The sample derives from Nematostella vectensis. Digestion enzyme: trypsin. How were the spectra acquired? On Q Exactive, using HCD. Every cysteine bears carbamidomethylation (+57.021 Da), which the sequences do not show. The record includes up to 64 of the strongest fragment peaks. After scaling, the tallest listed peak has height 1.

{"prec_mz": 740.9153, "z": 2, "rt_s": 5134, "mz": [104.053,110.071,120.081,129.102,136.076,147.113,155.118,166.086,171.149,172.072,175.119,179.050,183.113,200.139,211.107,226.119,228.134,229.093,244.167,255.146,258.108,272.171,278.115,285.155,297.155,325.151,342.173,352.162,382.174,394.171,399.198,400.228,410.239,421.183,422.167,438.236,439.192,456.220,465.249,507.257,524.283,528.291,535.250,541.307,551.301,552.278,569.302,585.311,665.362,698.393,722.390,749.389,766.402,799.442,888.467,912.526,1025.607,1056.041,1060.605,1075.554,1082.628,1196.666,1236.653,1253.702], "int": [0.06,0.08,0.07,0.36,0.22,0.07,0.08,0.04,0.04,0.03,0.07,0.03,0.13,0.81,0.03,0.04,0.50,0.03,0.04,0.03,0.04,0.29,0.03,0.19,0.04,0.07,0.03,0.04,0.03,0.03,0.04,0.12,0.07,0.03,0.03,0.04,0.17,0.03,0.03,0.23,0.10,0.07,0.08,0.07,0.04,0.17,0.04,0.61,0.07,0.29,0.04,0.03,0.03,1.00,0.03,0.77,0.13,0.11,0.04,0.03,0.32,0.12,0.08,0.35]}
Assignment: NLGNGLITLGQQPR (very strong, 99%)
Mods: none | Calculated mass: 1479.8158 Da | Explained intensity: 72% | Bonds covered: 12 of 13 | Protein match: long-chain-fatty-acid--CoA ligase (NEMVEDRAFT_v1g195566, A7T2D4) | Protein positions: 135-148
Annotation: y1 at 175.119, y2 at 272.171, y3 at 400.228, y4 at 528.291, y5 at 585.311, y6 at 698.393, y7 at 799.442, y8 at 912.526, y9 at 1025.607, y10 at 1082.628, y11 at 1196.666, y12 at 1253.702, b2 at 228.134, b3 at 285.155, b4 at 399.198, b5 at 456.220, b6 at 569.302, y2-17 at 255.146, b2-17 at 211.107, b4-17 at 382.174, b5-17 at 439.192, b6-17 at 552.278, b7-17 at 665.362, b8-17 at 766.402, a2 at 200.139, a6 at 541.307, internal GN at 172.072, internal QP at 226.119, internal GNG at 229.093